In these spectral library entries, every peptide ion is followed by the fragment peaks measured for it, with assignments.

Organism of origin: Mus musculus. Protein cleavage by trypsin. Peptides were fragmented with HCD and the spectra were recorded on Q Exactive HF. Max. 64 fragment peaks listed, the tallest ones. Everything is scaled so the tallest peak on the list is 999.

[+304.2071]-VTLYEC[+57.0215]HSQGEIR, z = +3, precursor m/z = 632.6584
136.062[703]
136.076[957] <Imm-Y>
152.057[73]
156.113[87]
158.092[125] <y1-NH3>
175.119[652] <y1>
187.144[62]
207.088[90] <int(HS-H2O)>
216.098[76] <int(SQ)>
221.030[126]
225.098[107] <int(HS)>
230.170[218]
233.180[73]
248.194[53]
253.075[103]
270.102[58] <int(C[+57.0215]H-CO)>
271.176[147] <y2-NH3>
281.070[75]
288.203[999] <y2>
293.113[96] <int(YE)>
298.096[162] <int(C[+57.0215]H)>
305.214[346] <tag ion>
306.048[90]
312.049[70]
323.225[329]
330.060[68]
376.288[244] <a1>
388.288[89]
402.162[73] <int(SQGE)>
404.283[636] <b1>
404.706[104] <y7-H2O²⁺>
413.712[60] <y7²⁺>
451.320[184]
457.241[61] <y4-NH3>
461.303[109]
474.267[208] <y4>
487.320[263] <b2-H2O>
505.331[818] <b2>
574.389[65]
584.316[75] <y5-H2O>
585.298[96] <y5-NH3>
590.420[176] <a3>
600.404[315] <b3-H2O>
602.326[261] <y5>
618.415[879] <b3>
645.366[122]
671.346[80] <y6-H2O>
672.328[67] <y6-NH3>
689.358[839] <y6>
691.395[63]
753.483[101] <a4>
781.478[365] <b4>
826.417[304] <y7>
910.520[252] <b5>
980.546[62]
986.448[176] <y8>
1070.550[95] <b6>
1104.582[53]
1110.604[64]
1115.488[105] <y9>
1278.554[105] <y10>
1279.554[126] <y10 iso1>
1492.684[64] <y12>
1493.688[83] <y12 iso1>
Estimated confidence: 0.99

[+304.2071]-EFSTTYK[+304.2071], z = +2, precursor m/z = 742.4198
120.081[34] <Imm-F>
136.062[45]
136.076[49] <Imm-Y>
173.150[100]
175.119[60]
186.153[46]
230.170[675]
233.181[66]
248.194[74]
297.202[51]
301.468[34]
305.215[333] <tag ion>
323.225[234]
348.257[34]
376.252[35]
381.213[50]
388.288[159]
406.262[291] <a1>
434.257[999] <b1>
451.320[668] <y1>
457.211[72]
459.269[38]
460.265[38]
553.331[147] <a2>
581.326[326] <b2>
614.384[408] <y2>
640.364[81] <a3>
650.347[97] <b3-H2O>
668.358[263] <b3>
715.431[244] <y3>
721.742[38]
725.380[59]
751.395[133] <b4-H2O>
769.406[216] <b4>
808.416[41]
816.480[129] <y4>
826.427[62]
834.432[60]
842.461[55] <a5>
852.443[219] <b5-H2O>
870.455[187] <b5>
885.499[43] <y5-H2O>
895.463[39]
896.464[44]
903.511[151] <y5>
1005.521[69] <a6>
1015.508[76] <b6-H2O>
1025.503[34]
1033.519[76] <b6>
1050.580[151] <y6>
1051.526[41]
1099.549[35]
1179.622[83]
1254.667[80]
1285.687[35]
1293.688[35]
1310.694[55]
1311.699[84]
1323.698[71]
1324.697[82]
1326.704[92]
1327.705[132]
1328.712[334]
1329.711[518]
Estimated confidence: 0.99